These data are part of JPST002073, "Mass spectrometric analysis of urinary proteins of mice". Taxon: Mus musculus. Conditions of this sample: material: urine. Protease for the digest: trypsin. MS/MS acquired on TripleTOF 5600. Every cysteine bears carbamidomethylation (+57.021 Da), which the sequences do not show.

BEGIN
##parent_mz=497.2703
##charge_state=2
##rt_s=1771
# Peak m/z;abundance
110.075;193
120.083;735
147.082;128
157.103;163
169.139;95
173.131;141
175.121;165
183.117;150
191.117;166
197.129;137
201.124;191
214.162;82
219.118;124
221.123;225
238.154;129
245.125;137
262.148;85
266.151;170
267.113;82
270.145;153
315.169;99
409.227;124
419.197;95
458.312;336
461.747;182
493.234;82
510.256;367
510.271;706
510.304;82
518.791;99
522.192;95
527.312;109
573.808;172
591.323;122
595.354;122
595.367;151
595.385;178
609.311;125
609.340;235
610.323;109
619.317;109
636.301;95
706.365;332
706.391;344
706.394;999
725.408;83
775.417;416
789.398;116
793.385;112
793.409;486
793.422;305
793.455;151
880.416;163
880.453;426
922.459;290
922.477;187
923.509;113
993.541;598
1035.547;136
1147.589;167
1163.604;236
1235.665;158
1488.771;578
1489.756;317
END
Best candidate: LSSPVTFSR, 99%
Mass error: -3.1 ppm
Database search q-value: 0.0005
Source protein: Prostasin (Prss8, Q9ESD1)
Taxon: Mus musculus
Identified fragments: 120.083 = Imm-F; 173.131 = a2; 175.121 = y1; 201.124 = b2; 245.125 = y2-NH3; 262.148 = y2; 270.145 = b3-H2O; 409.227 = y3; 493.234 = y4-NH3; 510.271 = y4; 591.323 = y5-H2O; 609.340 = y5; 706.391 = y6; 775.417 = y7-H2O; 793.422 = y7; 880.453 = y8; 993.541 = precursor